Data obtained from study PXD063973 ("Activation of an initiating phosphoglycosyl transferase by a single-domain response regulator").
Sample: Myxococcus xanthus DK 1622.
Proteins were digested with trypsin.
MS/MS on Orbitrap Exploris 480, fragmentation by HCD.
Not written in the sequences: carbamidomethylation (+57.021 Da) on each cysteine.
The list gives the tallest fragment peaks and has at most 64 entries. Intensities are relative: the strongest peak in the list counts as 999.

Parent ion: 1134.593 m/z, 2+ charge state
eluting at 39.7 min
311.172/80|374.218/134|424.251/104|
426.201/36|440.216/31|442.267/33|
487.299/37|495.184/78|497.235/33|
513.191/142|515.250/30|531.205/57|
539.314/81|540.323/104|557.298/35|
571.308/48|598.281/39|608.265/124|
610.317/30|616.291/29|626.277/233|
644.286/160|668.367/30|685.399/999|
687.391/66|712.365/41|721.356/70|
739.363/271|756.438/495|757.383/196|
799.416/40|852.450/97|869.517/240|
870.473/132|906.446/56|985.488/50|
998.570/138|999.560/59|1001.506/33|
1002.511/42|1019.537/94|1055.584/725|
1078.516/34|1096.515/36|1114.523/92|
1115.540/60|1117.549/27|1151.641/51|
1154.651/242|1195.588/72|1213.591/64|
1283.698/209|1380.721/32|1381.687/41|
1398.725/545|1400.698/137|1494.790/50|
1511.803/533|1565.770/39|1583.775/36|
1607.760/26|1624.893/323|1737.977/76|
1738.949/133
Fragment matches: 374.218 -> y(3) +QAR, 487.299 -> y(4) +L, 685.399 -> y(6) +PT, 756.438 -> y(7) +A, 869.517 -> y(8) +L, 998.570 -> y(9) +E, 1055.584 -> y(10) +G, 1154.651 -> y(11) +V, 1283.698 -> y(12) +E, 1398.725 -> y(13) +D, 1511.803 -> y(14) +L, 1624.893 -> y(15) +L, 1737.977 -> y(16) +L, 531.205 -> b(6), 644.286 -> b(7) +L, 757.383 -> b(8) +L, 870.473 -> b(9) +L, 985.488 -> b(10) +D, 1114.523 -> b(11) +E, 1213.591 -> b(12) +V, 1583.775 -> b(16), 668.367 -> y(6)-NH3, 1380.721 -> y(13)-H2O, 1381.687 -> y(13)-NH3, 1494.790 -> y(14)-NH3, 513.191 -> b(6)-H2O, 626.277 -> b(7)-H2O, 739.363 -> b(8)-H2O, 852.450 -> b(9)-H2O, 1096.515 -> b(11)-H2O, 1195.588 -> b(12)-H2O, 1565.770 -> b(16)-H2O, 616.291 -> a(7)
Match: EADGGTLLLDEVGELAPTLQAR
Conf.: 0.99
Other possibilities: n/a
Chemical formula: C97H162N26O36 | Cleavages seen: 13 of 21 | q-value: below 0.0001 | Protein: Sigma-54 dependent DNA-binding reponse regulator (MXAN_3811, Q1D5T0) | Residues: 239-260 | Protein's organism: Myxococcus xanthus